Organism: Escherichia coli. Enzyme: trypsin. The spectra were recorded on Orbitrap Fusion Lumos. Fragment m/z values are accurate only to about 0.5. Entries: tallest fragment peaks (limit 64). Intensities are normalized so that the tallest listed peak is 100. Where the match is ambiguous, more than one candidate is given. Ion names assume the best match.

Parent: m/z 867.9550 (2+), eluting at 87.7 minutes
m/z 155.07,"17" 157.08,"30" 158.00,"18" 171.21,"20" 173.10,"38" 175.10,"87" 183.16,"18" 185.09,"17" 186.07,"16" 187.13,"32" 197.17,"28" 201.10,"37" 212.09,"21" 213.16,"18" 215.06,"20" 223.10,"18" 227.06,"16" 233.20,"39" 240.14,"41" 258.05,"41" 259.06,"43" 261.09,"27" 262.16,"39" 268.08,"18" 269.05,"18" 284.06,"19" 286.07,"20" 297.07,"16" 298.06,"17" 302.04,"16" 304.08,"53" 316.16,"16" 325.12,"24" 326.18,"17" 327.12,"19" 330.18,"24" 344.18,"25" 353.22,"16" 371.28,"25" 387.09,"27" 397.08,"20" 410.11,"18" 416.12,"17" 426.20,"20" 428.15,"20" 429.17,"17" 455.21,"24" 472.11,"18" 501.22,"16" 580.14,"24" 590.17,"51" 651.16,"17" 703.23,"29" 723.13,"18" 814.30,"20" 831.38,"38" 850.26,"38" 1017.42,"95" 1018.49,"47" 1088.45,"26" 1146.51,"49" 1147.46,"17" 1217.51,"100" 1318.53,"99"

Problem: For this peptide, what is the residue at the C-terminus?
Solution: The residue is arginine (R).

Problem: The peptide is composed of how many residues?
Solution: Residue count: 16.

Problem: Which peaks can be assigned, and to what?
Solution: 175.10 -> y1, 262.16 -> y2, 590.17 -> y5, 703.23 -> y6, 831.38 -> y7, 1017.42 -> y9, 1146.51 -> y10, 1217.51 -> y11, 1318.53 -> y12, 157.08 -> b2, 304.08 -> b3, 814.30 -> y7-NH3, 286.07 -> b3-H2O, 501.22 -> y4-H2O or b5-NH3, 1018.49 -> y9 M+1, 1147.46 -> y10 M+1

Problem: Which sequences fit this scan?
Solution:
1) GVFLTAEGEKLAQESR, very strong, 99%

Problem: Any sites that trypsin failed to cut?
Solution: 1 missed, following K10.

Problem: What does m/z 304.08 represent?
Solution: The peak at m/z 304.08 comes from b3, that is, the first 3 residues (GVF), charge 1+.